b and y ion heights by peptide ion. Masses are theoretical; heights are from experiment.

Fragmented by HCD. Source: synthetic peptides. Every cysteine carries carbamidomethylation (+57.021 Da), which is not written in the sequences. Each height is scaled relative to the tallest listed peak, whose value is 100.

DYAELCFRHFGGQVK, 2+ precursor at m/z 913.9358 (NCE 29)
productMz:791.349 rel:100 id:b13^2+
productMz:856.422 rel:80 id:y14^2+
productMz:840.883 rel:56 id:b14^2+
productMz:147.113 rel:40 id:y1
productMz:674.851 rel:38 id:y11^2+
productMz:279.098 rel:36 id:b2
productMz:774.891 rel:35 id:y13^2+
productMz:350.135 rel:31 id:b3
productMz:479.177 rel:31 id:b4
productMz:488.283 rel:31 id:y5
productMz:1348.694 rel:24 id:y11
productMz:1235.610 rel:24 id:y10
productMz:1339.589 rel:23 id:b10
productMz:1055.462 rel:22 id:b8
productMz:1581.690 rel:21 id:b13
productMz:1192.520 rel:20 id:b9
productMz:635.351 rel:19 id:y6
productMz:246.181 rel:18 id:y2
productMz:727.320 rel:18 id:b12^2+
productMz:618.309 rel:15 id:y10^2+
productMz:1477.737 rel:13 id:y12

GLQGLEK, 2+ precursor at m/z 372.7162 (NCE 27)
productMz:147.113 rel:100 id:y1
productMz:574.320 rel:89 id:y5
productMz:446.261 rel:71 id:y4
productMz:171.113 rel:53 id:b2
productMz:276.155 rel:14 id:y2
productMz:299.171 rel:13 id:b3

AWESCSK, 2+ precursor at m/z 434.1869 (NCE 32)
productMz:610.250 rel:100 id:y5
productMz:481.208 rel:47 id:y4
productMz:258.124 rel:29 id:b2
productMz:234.145 rel:27 id:y2
productMz:394.175 rel:23 id:y3
productMz:147.113 rel:17 id:y1
productMz:796.329 rel:7 id:y6
productMz:398.668 rel:2 id:y6^2+

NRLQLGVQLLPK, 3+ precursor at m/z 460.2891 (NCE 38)
productMz:244.166 rel:100 id:y2
productMz:512.294 rel:80 id:b4
productMz:682.399 rel:54 id:b6
productMz:384.235 rel:29 id:b3
productMz:271.151 rel:23 id:b2
productMz:357.250 rel:18 id:y3
productMz:147.113 rel:17 id:y1
productMz:598.392 rel:16 id:y5
productMz:754.482 rel:13 id:y7
productMz:470.334 rel:9 id:y4
productMz:625.378 rel:8 id:b5
productMz:781.468 rel:7 id:b7
productMz:256.651 rel:7 id:b4^2+
productMz:909.526 rel:7 id:b8
productMz:697.461 rel:4 id:y6
productMz:341.703 rel:2 id:b6^2+
productMz:313.193 rel:2 id:b5^2+
productMz:867.566 rel:2 id:y8
productMz:1022.611 rel:1 id:b9
productMz:995.625 rel:1 id:y9
productMz:192.621 rel:1 id:b3^2+

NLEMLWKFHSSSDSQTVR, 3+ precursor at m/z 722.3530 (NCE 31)
productMz:969.462 rel:100 id:y16^2+
productMz:228.134 rel:70 id:b2
productMz:689.839 rel:67 id:y12^2+
productMz:839.421 rel:64 id:y14^2+
productMz:904.941 rel:59 id:y15^2+
productMz:966.449 rel:52 id:y9
productMz:357.177 rel:49 id:b3
productMz:782.879 rel:47 id:y13^2+
productMz:1103.508 rel:40 id:y10
productMz:175.119 rel:38 id:y1
productMz:879.417 rel:34 id:y8
productMz:590.326 rel:28 id:y5
productMz:1250.576 rel:28 id:y11
productMz:705.353 rel:27 id:y6
productMz:625.792 rel:15 id:y11^2+
productMz:552.257 rel:13 id:y10^2+
productMz:601.301 rel:10 id:b5

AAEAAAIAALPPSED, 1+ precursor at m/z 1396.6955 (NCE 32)
productMz:544.225 rel:100 id:y5
productMz:485.235 rel:32 id:b6
productMz:669.357 rel:29 id:b8
productMz:598.320 rel:22 id:b7
productMz:447.172 rel:17 id:y4
productMz:414.198 rel:16 id:b5
productMz:740.394 rel:12 id:b9
productMz:343.161 rel:8 id:b4
productMz:272.124 rel:6 id:b3
productMz:657.309 rel:2 id:y6
productMz:143.081 rel:2 id:b2
productMz:350.119 rel:1 id:y3

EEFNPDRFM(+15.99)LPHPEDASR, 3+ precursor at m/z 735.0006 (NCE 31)
productMz:674.310 rel:100 id:y6
productMz:908.422 rel:23 id:y8
productMz:333.188 rel:21 id:y3
productMz:842.399 rel:19 id:y14^2+
productMz:337.659 rel:19 id:y6^2+
productMz:259.092 rel:18 id:b2
productMz:175.119 rel:14 id:y1
productMz:811.369 rel:13 id:y7
productMz:454.715 rel:13 id:y8^2+
productMz:1295.573 rel:11 id:b10
productMz:972.955 rel:9 id:y16^2+
productMz:448.215 rel:9 id:y4
productMz:899.420 rel:9 id:y15^2+
productMz:577.258 rel:6 id:y5
productMz:765.346 rel:5 id:b12^2+
productMz:736.359 rel:5 id:y12^2+
productMz:406.188 rel:4 id:y7^2+
productMz:1182.488 rel:4 id:b9
productMz:591.748 rel:4 id:b9^2+
productMz:935.907 rel:4 id:b15^2+
productMz:658.309 rel:3 id:y11^2+
productMz:648.290 rel:2 id:b10^2+
productMz:511.257 rel:2 id:y9^2+
productMz:518.230 rel:2 id:b8^2+
productMz:793.873 rel:2 id:y13^2+
productMz:1021.506 rel:2 id:y9

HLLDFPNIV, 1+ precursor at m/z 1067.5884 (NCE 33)
productMz:251.150 rel:100 id:b2
productMz:479.261 rel:81 id:b4
productMz:626.330 rel:43 id:b5
productMz:364.234 rel:22 id:b3
productMz:442.266 rel:17 id:y4
productMz:837.425 rel:16 id:b7
productMz:589.334 rel:8 id:y5